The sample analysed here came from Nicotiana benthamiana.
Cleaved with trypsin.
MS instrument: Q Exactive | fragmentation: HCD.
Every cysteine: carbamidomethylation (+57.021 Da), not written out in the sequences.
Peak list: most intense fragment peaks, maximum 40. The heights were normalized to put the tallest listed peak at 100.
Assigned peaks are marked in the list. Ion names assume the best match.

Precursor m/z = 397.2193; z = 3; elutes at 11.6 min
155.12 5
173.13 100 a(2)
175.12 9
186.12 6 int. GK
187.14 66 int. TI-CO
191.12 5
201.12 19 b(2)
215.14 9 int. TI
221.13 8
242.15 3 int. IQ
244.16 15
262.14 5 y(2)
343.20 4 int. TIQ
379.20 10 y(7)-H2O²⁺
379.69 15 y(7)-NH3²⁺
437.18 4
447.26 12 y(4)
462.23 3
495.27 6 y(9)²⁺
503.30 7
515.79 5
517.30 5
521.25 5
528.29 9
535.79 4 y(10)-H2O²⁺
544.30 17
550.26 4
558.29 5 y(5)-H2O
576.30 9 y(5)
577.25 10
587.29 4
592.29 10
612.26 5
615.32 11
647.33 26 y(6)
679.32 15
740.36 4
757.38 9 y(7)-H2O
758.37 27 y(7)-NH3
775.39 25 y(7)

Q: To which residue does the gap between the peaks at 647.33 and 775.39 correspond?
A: Measured gap 128.06 versus residue mass 128.06: a match to glutamine (Q).

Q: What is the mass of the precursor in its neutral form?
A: A neutral mass of 1188.636 Da follows from (m/z − 1.00728) × 3.

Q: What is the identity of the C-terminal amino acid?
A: That is lysine (K).

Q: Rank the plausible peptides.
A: TVTIQAEGKDK
Probability: 0.99

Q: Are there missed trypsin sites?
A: The enzyme failed to cut after K9, giving a count of 1.